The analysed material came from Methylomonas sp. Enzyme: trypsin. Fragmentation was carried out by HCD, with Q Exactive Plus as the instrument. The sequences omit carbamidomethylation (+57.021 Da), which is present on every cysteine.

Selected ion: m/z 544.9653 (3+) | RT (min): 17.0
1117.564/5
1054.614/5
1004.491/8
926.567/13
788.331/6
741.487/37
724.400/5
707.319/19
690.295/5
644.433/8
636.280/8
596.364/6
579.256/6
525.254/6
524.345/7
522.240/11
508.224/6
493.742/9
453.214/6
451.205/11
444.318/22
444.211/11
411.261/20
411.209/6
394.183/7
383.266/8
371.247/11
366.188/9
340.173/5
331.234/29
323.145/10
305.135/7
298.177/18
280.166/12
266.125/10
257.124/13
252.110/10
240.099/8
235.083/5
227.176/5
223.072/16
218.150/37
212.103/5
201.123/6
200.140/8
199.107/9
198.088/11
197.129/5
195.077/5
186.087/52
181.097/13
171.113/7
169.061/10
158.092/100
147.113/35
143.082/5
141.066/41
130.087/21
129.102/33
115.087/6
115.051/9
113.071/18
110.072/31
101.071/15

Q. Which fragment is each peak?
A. y1 147.113; y2 218.150; y3 331.234; y4 444.318; y6 644.433; y7 741.487; y7²⁺ 371.247; y9 926.567; y14²⁺ 724.400; b2 186.087; b3 257.124; b7 707.319; y1-H2O 129.102; y1-NH3 130.087; y2-H2O 200.140; y2-NH3 201.123; b2-NH3 169.061; b3-NH3 240.099; b7-NH3 690.295; a2 158.092; AA-CO internal 115.087; AA internal 143.082; PT-CO internal 171.113; PT-H2O internal 181.097; PT internal 199.107; IL internal 227.176; NH internal 252.110; HQ internal 266.125; PTV-H2O internal 280.166; PTV internal 298.177; ANH internal 323.145; AANH internal 394.183; PTVI internal 411.261; ANHQ internal 451.205; PTVIL internal 524.345; imm(Q) 101.071; imm(H) 110.072

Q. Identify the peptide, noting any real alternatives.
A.
- NAAANHQGQPTVILAK, confident

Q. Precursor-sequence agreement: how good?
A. The computed m/z is 544.9654; the error is therefore -0.2 ppm.

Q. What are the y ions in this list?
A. y1, y2, y3, y4, y6, y7, y9 and y14.

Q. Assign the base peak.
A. m/z 158.092 is identified as a2, representing the first 2 residues (NA), charge 1+, minus CO.

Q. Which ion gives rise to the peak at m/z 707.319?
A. The ion b7 accounts for m/z 707.319: the first 7 residues (NAAANHQ), charge 1+.